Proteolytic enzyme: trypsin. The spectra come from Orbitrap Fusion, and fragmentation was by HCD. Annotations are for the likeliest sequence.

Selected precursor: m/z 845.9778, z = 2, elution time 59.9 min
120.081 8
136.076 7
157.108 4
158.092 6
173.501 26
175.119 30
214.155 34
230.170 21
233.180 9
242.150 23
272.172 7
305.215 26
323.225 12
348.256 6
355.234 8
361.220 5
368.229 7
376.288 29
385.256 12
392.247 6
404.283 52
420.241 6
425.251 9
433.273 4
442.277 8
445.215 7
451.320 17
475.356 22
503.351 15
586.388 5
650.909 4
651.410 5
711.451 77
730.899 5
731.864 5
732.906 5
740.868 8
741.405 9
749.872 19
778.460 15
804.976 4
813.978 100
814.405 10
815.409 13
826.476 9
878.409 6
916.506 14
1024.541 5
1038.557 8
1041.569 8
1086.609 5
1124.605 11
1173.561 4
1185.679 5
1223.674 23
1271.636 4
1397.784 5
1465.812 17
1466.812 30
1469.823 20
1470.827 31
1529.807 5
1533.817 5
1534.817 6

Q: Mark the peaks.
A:
813.978: precursor-CH4SO(2+)
711.451: y_7
404.283: b_1
175.119: y_1
376.288: a_1
305.215: cleaved tag
1223.674: y_12-CH4SO
475.356: a_2
503.351: b_2
916.506: b_6-CH4SO
385.256: y_3
1124.605: y_11-CH4SO
826.476: y_8
425.251: y_4-NH3
442.277: y_4
1041.569: y_10
368.229: y_3-NH3
158.092: y_1-NH3
1086.609: b_8-CH4SO
586.388: b_3-CH4SO
1185.679: b_9-CH4SO
1024.541: y_10-NH3
157.108: y_1-H2O

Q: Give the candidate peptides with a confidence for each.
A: (+304.21)-VVM(+15.99)NTDLGVGPIR, high, 99%

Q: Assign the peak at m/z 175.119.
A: The peak at m/z 175.119 belongs to y_1, i.e. the last residue (R), charge 1+.

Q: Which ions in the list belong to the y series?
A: y1, y3, y4, y7, y8 and y10.